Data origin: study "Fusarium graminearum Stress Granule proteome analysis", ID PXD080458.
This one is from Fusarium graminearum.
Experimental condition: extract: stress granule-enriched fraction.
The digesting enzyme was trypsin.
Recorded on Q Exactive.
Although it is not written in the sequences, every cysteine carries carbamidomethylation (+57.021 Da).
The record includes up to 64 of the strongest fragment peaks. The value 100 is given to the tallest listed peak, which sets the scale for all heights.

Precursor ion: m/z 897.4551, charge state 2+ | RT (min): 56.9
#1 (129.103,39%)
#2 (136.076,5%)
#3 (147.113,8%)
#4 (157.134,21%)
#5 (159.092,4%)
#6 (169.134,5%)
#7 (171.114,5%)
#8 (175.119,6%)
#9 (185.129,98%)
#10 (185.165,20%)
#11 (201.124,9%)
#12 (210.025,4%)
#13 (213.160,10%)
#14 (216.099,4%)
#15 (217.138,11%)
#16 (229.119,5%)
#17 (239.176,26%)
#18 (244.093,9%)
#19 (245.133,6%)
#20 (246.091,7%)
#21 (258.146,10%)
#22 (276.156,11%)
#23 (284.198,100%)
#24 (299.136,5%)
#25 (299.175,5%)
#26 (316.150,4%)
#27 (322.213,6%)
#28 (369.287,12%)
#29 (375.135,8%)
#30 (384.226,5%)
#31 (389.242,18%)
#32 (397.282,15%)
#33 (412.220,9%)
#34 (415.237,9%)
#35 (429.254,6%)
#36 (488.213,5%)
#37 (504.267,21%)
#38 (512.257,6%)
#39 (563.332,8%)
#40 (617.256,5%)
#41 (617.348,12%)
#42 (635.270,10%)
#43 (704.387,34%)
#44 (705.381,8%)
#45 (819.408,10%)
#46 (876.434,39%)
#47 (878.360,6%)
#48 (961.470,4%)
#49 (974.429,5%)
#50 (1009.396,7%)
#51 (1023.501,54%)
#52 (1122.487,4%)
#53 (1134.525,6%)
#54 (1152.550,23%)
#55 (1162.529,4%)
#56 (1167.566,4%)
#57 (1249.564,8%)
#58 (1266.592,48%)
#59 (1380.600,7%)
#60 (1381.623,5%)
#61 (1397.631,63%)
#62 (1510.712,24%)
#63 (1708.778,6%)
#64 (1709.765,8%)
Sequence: IAVIMNEFGDSLDIEK (prob. 0.99)
Mods: none
Formula: C79H128N18O27S
Theoretical neutral mass: 1792.8917 Da
Matched intensity: 82%
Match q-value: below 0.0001
Measured neutral mass: 1792.896 Da
Assignments: 129.103 is y_1-H2O, 147.113 is y_1, 157.134 is a_2, 171.114 is int AV, 185.129 is b_2, 185.165 is int VI-CO, 201.124 is int SL, 213.160 is int VI, 216.099 is int NE-CO, 217.138 is int IM-CO, 229.119 is int LD, 244.093 is int NE, 245.133 is int IM, 246.091 is int MN, 258.146 is y_2-H2O, 276.156 is y_2, 284.198 is b_3, 316.150 is int DSL, 369.287 is a_4, 375.135 is int MNE, 389.242 is y_3, 397.282 is b_4, 415.237 is int AVIM, 504.267 is y_4, 512.257 is y_9(2+), 617.348 is y_5, 704.387 is y_6, 819.408 is y_7, 876.434 is y_8, 1023.501 is y_9, 1134.525 is y_10-H2O, 1152.550 is y_10, 1249.564 is y_11-NH3, 1266.592 is y_11, 1380.600 is y_12-NH3, 1397.631 is y_12, 1510.712 is y_13